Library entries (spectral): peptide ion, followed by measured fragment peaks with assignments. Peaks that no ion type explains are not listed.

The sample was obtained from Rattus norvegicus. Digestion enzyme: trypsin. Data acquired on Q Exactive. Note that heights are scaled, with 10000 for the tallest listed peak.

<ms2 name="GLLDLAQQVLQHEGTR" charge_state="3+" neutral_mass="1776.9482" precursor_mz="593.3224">
<mz>143.118 171.112 175.118 200.103 201.122 229.119 242.149 333.189 399.223 462.226 599.288 633.825 727.351 840.421 939.492 1067.561</mz>
<intensity>10000 4834 2617 1295 3367 3374 1577 3230 1304 1719 3857 1385 2749 5342 3396 2957</intensity>
<annotation>"a2" "b2" "y1" "int. AQ" "int. LD-CO" "int. LD" "int. LQ" "y3" "b4" "y4" "y5" "y11++" "y6" "y7" "y8" "y9"</annotation>
</ms2>
Reliability: very strong, 99%

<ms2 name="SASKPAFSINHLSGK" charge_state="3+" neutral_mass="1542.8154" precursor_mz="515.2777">
<mz>120.081 129.102 130.086 131.081 147.113 159.075 204.134 291.164 404.249 541.306 542.295 585.811 655.354 855.458 1002.546 1073.570</mz>
<intensity>2605 10000 1532 3005 2065 1685 1025 1531 986 861 730 1039 1516 1158 952 605</intensity>
<annotation>"immonium F" "y1-H2O" "y1-NH3" "a2" "y1" "b2" "y2" "y3" "y4" "y5" "b6" "y11++" "y6" "y8" "y9" "y10"</annotation>
</ms2>
Reliability: very strong, 99%